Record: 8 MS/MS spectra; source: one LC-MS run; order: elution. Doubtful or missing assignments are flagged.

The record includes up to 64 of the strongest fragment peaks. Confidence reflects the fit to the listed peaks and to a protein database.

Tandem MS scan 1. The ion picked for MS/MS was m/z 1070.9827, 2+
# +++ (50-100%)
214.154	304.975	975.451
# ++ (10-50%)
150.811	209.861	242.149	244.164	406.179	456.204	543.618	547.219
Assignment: QISGSSTGC[+57.0215]LSSPNASM[+15.9949]QSPK picked at isotope +1
Chance of being right: 0.60
Precursor neutral mass: 2139.951 Da (M+1 peak)
Ion assignments: 975.451 y9 | 214.154 a2 | 244.164 y2 | 456.204 b5-NH3 | 242.149 b2

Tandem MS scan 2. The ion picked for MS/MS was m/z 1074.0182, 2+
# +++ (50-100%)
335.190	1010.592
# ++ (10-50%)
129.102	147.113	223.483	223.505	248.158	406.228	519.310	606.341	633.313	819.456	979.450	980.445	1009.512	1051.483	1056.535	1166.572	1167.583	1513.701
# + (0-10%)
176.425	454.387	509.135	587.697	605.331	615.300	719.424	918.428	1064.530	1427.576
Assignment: KGSSSSVC[+57.0215]SVASSSDISLASTK picked at isotope +2
Chance of being right: 0.90
Chemical formula: C85H149N25O37S; Share of listed intensity explained: 53%; Bond coverage: 10 of 21; Organism: Mus musculus; Precursor neutral mass: 2146.022 Da (M+2 peak)
Ion assignments: 335.190 y3 | 406.228 y4 | 606.341 y6 | 248.158 y2 | 980.445 y20^2 | 1167.583 y12 iso1 | 979.450 b10 | 633.313 b7 | 129.102 y1-H2O | 1166.572 y12 | 147.113 y1 | 519.310 y5 | 719.424 y7 | 615.300 b7-H2O

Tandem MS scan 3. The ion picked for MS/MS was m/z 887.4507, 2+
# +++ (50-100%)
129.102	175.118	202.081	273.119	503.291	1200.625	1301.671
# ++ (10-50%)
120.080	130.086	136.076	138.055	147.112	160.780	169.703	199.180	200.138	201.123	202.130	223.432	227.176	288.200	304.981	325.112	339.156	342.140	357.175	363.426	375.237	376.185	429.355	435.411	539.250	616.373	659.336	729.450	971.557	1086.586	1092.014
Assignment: SNASLTNN[+0.9840]QNLIQSLR
Chance of being right: 0.95
Chemical formula: C72H124N24O28; Share of listed intensity explained: 61%; Bond coverage: 12 of 15; Organism: Mus musculus; Precursor neutral mass: 1772.887 Da
Ion assignments: 202.081 b2 | 503.291 y4 | 1301.671 y11 | 175.118 y1 | 1200.625 y10 | 273.119 b3 | 616.373 y5 | 342.140 b4-H2O | 1086.586 y9 | 971.557 y8 | 227.176 LI internal | 199.180 LI-CO internal | 201.123 SL internal | 375.237 y3 | 729.450 y6 | 288.200 y2

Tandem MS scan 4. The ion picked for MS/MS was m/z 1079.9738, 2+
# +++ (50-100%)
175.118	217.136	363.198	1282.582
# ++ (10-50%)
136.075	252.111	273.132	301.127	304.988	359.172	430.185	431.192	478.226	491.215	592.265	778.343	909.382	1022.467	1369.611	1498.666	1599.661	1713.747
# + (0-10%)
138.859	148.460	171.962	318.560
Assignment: MLNSNTESPYLMWNN[+0.9840]STR
Chance of being right: 0.98
Chemical formula: C91H139N25O32S2; Share of listed intensity explained: 84%; Bond coverage: 12 of 17; Organism: Mus musculus; Precursor neutral mass: 2157.933 Da
Ion assignments: 363.198 y3 | 1282.582 y10 | 175.118 y1 | 217.136 a2 | 301.127 WN internal | 1369.611 y11 | 778.343 y6 | 592.265 y5 | 273.132 WN-CO internal | 909.382 y7 | 478.226 y4 | 359.172 b3 | 1498.666 y12 | 1022.467 y8 | 136.075 immonium Y | 1713.747 y14

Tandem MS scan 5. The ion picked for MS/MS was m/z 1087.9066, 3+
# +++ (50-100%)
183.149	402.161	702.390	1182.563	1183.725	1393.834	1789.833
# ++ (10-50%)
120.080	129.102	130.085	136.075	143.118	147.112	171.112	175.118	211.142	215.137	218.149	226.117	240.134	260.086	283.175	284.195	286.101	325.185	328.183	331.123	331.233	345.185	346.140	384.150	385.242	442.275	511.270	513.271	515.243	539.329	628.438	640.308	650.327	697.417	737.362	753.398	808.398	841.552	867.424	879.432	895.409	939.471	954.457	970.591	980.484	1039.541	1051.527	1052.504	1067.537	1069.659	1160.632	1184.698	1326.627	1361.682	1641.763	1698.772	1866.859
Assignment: STRPAPQESLN[+0.9840]GSLSDGPAPINVENVALLLAK picked at isotope +2
Chance of being right: 0.90
Chemical formula: C141H235N39O49; Share of listed intensity explained: 46%; Bond coverage: 18 of 31; Precursor neutral mass: 3260.698 Da (M+2 peak)
Ion assignments: 1393.834 y13 | 1182.563 b11 | 1183.725 y11 | 260.086 N[+0.9840]GS internal | 284.195 VAL internal | 129.102 y1-H2O | 970.591 y9 | 147.112 y1 | 325.185 PIN internal | 226.117 GPA internal | 345.185 b3 | 697.417 y13^2 | 1067.537 b10 | 218.149 y2 | 1641.763 b16 | 1866.859 b19 | 513.271 b5 | 331.233 y3 | 1698.772 b17 | 1069.659 y10 | 628.438 y6 | 1039.541 a10 | 867.424 b8 | 130.085 y1-NH3 | 841.552 y8 | 1326.627 b13 | 954.457 b9

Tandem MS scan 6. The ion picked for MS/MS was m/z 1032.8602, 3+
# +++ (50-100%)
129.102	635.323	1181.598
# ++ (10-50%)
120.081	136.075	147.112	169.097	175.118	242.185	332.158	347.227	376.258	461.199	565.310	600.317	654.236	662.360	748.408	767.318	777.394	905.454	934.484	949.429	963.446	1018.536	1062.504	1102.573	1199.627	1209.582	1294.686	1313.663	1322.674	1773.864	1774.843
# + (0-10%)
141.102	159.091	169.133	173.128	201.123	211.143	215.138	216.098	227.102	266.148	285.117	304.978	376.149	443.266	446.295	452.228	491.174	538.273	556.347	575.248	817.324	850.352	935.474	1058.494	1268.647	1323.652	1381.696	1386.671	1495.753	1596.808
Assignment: LKPEDFDNVQSLLTNSIYLQDSEVTVK picked at isotope +1
Chance of being right: 0.99
Chemical formula: C137H219N33O48; Share of listed intensity explained: 32%; Bond coverage: 12 of 26; Organism: Mus musculus; Precursor neutral mass: 3095.559 Da (M+1 peak)
Ion assignments: 129.102 y1-H2O | 1181.598 y10 | 120.081 immonium F | 905.454 y8 | 136.075 immonium Y | 1018.536 y9 | 1294.686 y11 | 242.185 b2 | 347.227 y3 | 147.112 y1 | 777.394 y7 | 1495.753 y13 | 1596.808 y14 | 215.138 y4-NH3^2 | 446.295 y4 | 1386.671 b12

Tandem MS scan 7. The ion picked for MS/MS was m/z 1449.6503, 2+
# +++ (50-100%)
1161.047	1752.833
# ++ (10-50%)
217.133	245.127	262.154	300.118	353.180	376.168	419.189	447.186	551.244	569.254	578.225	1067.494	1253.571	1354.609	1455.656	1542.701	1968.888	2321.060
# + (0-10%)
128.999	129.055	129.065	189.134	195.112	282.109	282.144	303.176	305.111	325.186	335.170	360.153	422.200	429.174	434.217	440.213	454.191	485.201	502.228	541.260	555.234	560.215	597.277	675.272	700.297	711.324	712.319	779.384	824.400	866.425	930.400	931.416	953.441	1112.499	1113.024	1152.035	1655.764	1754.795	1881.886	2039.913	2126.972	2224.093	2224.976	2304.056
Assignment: SDPFMPPSASEPLSTTWNELNYMGGR[+14.0157]
Chance of being right: 0.90
Chemical formula: C127H188N32O42S2; Share of listed intensity explained: 82%; Bond coverage: 22 of 25; Organism: Mus musculus; Precursor neutral mass: 2897.286 Da
Ion assignments: 1161.047 y21^2 | 1752.833 y15 | 245.127 PF internal | 569.254 PPSASE internal | 2321.060 y21 | 447.186 b4 | 217.133 PF-CO internal | 578.225 b5 | 300.118 b3 | 419.189 a4 | 1968.888 y17 | 353.180 PPSA internal | 1542.701 y13 | 1354.609 y11 | 1253.571 y10 | 376.168 PFM internal | 1455.656 y12 | 1067.494 y9 | 282.144 PPS internal | 440.213 PPSAS internal | 303.176 y3 | 1152.035 y21-H2O^2 | 824.400 y7 | 711.324 y6 | 1881.886 y16 | 434.217 y4 | 953.441 y8 | 597.277 y5 | 2039.913 y18 | 560.215 b5-H2O | 1112.499 y20^2 | 675.272 b6 | 930.400 b9 | 2304.056 y21-NH3 | 2126.972 y19 | 429.174 b4-H2O | 189.134 y1 | 282.109 b3-H2O | 1655.764 y14 | 360.153 DPF internal | 195.112 PP internal

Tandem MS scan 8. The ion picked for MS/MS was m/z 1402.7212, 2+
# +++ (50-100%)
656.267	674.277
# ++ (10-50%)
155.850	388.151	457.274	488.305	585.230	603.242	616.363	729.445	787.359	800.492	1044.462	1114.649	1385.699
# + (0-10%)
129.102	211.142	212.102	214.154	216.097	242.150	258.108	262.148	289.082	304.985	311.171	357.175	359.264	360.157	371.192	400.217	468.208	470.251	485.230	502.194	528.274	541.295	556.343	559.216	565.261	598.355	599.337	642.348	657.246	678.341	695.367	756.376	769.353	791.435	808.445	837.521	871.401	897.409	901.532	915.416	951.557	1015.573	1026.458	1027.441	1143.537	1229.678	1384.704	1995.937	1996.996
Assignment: QLENPLIVQLC[+57.0215]DQWDNPALVPNVK picked at isotope +1
Chance of being right: 0.90
Chemical formula: C125H199N33O38S; Share of listed intensity explained: 15%; Bond coverage: 9 of 23; Organism: Mus musculus; Precursor neutral mass: 2803.428 Da (M+1 peak)
Ion assignments: 457.274 y4 | 556.343 y5 | 468.208 b4-NH3 | 129.102 y1-H2O | 242.150 b2 | 371.192 b3 | 565.261 b5-NH3 | 678.341 b6-NH3 | 837.521 y8 | 695.367 b6 | 951.557 y9 | 808.445 b7 | 485.230 b4 | 214.154 a2 | 791.435 b7-NH3

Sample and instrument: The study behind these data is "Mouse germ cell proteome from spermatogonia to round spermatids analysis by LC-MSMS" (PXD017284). Origin (species): Mus musculus. Recorded for this sample: material: male germ cells; fraction: fraction 3. The sample was digested using trypsin. These are HCD spectra acquired on Q Exactive HF.